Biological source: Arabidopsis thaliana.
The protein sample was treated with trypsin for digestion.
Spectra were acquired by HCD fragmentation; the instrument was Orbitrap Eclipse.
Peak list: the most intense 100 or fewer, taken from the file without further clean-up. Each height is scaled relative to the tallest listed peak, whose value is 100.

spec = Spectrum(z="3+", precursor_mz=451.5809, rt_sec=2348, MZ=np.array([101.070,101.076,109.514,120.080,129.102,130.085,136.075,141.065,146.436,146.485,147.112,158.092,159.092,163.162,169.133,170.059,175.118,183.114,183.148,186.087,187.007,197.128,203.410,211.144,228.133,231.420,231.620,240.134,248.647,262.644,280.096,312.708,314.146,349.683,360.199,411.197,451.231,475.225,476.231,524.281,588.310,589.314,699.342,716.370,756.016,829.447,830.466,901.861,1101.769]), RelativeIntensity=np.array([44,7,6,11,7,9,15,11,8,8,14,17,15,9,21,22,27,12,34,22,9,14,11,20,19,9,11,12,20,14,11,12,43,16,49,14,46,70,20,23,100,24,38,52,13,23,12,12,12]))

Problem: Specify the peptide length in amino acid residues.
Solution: Its length is 12 residues.

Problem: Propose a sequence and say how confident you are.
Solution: {"NAQPILQIDNAR": 0.99}

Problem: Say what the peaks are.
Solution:
| m/z | ion |
|---|---|
| 101.07 | Q immonium |
| 158.09 | a2 |
| 175.12 | y1 |
| 183.15 | int(PI-CO) |
| 186.09 | b2 |
| 211.14 | int(PI) |
| 314.15 | b3 |
| 349.68 | y6-H2O^2 |
| 360.20 | y3 |
| 411.20 | b4 |
| 475.23 | y4 |
| 476.23 | y4+i |
| 524.28 | b5 |
| 588.31 | y5 |
| 589.31 | y5+i |
| 699.34 | y6-NH3 |
| 716.37 | y6 |
| 829.45 | y7 |

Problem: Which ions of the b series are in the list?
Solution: b2, b3, b4 and b5.